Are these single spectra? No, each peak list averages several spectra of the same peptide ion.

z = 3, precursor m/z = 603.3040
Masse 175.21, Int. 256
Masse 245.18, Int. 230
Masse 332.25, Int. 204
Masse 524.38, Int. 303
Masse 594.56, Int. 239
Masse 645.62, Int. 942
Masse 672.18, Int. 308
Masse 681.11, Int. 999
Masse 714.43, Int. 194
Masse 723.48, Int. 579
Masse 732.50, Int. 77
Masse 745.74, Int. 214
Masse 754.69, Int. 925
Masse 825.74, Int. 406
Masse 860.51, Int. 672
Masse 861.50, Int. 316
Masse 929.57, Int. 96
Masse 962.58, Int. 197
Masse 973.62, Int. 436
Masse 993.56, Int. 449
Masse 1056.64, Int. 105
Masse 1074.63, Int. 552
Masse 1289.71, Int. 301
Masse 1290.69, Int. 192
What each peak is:
524.38  y_4
723.48  y_6
860.51  y_7
973.62  y_8
1074.63  y_9
1289.71  y_11
645.62  y_11 2+
681.11  y_12 2+
754.69  y_13 2+
825.74  y_15 2+
245.18  y_2-NH3
1056.64  y_9-H2O
745.74  y_13-H2O 2+
861.50  y_7 iso1
1290.69  y_11 iso1
ID: SAAAFASQTLHAQVYDK 99%
Modifications: none
Chemical formula: C80H122N22O26
Calculated monoisotopic mass: 1806.8901 Da
Residues the ladder does not order: S1-A2, S7-Q8, A12-Q13, V14-K17

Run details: The sample was taken from Zea mays. Fragmentation was carried out by HCD. Low-resolution MS/MS; allow 0.5 m/z on fragment masses.